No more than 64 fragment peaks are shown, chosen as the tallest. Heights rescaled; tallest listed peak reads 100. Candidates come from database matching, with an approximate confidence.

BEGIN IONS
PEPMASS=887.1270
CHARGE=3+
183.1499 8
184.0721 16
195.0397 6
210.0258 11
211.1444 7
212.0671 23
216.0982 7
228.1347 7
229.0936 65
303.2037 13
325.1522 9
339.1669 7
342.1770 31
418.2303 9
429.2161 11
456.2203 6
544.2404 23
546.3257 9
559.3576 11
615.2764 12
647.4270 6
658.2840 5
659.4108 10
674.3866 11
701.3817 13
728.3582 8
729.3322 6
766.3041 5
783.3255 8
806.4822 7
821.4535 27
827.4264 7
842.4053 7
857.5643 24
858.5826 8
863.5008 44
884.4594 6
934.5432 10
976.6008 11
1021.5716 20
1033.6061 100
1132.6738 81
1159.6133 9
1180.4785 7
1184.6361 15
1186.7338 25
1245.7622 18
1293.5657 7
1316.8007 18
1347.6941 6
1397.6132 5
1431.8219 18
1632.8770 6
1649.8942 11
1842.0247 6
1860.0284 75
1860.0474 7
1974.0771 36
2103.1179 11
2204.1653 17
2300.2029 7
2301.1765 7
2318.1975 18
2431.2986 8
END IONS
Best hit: NNLNTENPLW[Dioxidation]DAIVGLGFLKDGVK (prob. 90%)
Mods: dioxidation on W10
Precursor mass error: -2.3 ppm
Intensity explained: 73%
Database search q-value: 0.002
Measured neutral mass: 2658.359 Da
Order taken from the database: P8-L9, G15-L16, G22-K24
Annotation: y3 at 303.2037, y4 at 418.2303, y5 at 546.3257, y6 at 659.4108, y7 at 806.4822, y8 at 863.5008, y10 at 1033.6061, y11 at 1132.6738, y12 at 1245.7622, y13 at 1316.8007, y14 at 1431.8219, y15 at 1649.8942, y17 at 1860.0284, y18 at 1974.0771, y19 at 2103.1179, y20 at 2204.1653, y21 at 2318.1975, y21^2 at 1159.6133, y22 at 2431.2986, b2 at 229.0936, b3 at 342.1770, b4 at 456.2203, y15-NH3 at 1632.8770, y17-H2O at 1842.0247, y21-H2O at 2300.2029, y21-NH3 at 2301.1765, b2-NH3 at 212.0671, b3-NH3 at 325.1522, b7-NH3 at 783.3255, b12-NH3 at 1397.6132, internal PL-CO at 183.1499, internal PL at 211.1444, internal NT at 216.0982, internal NL at 228.1347, internal PLW[Dioxidation] at 429.2161, internal PLW[Dioxidation]D at 544.2404, internal PLW[Dioxidation]DA at 615.2764, internal PLW[Dioxidation]DAI at 728.3582

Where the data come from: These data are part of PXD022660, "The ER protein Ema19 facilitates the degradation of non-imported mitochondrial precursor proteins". The study's record names Chlamydomonas reinhardtii and Saccharomyces cerevisiae. Sample details: material: cell lysate; medium: full medium with 2% glucose; extract: GFP-Trap co-immunoprecipitation, on-bead tryptic digest. The proteins underwent trypsin digestion. The instrument in this experiment was Q Exactive HF. Processing: isotope clusters collapsed and converted to charge 1; other peaks left as measured.